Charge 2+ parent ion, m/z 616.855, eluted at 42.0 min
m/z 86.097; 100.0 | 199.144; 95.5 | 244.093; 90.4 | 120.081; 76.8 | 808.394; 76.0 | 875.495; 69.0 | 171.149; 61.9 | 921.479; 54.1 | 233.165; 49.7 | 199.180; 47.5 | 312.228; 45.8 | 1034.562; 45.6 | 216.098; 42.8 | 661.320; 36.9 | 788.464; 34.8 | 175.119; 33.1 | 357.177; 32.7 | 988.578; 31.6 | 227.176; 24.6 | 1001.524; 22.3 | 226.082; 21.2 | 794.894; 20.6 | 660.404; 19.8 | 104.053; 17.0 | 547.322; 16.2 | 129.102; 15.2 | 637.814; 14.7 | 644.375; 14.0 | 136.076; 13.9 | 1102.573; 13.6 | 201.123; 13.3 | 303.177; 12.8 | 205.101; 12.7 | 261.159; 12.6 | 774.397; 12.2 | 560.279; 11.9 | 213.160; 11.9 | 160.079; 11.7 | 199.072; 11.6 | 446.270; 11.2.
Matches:
1. VVILFTQEQR, very high
Modified residues: none
Calculated monoisotopic mass: 1231.6925 Da
Explained intensity: 59%
Bond coverage: 7 of 9
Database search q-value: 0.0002
Species: Psylliodes chrysocephalus
Order not fixed by the main ion series: Q7-E8
Fragment annotation: L/I immonium = 86.097, F immonium = 120.081, a2+ = 171.149, y1+ = 175.119, b2+ = 199.144, int(IL-CO) = 199.180, int(VI) = 213.160, int(IL) = 227.176, int(LF-CO) = 233.165, int(LF) = 261.159, y2+ = 303.177, b3+ = 312.228, y4+ = 560.279, y5+ = 661.320, y6+ = 808.394, y7+ = 921.479, y8+ = 1034.562
Likely co-fragmented peptide: NELSGALTGLTR, charge 2, m/z 616.33; its peaks: b2+ = 244.093, b3+ = 357.177, y4+ = 446.270, y5+ = 547.322, y6+ = 660.404, y8+ = 788.464, y9+ = 875.495, y10+ = 988.578

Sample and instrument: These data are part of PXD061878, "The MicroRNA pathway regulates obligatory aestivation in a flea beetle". The material is from Psylliodes chrysocephalus. Experimental condition: material: whole body, adult females (pool of 4). Digest: trypsin. The peptide ions were fragmented by HCD; the mass spectrometer was Q Exactive.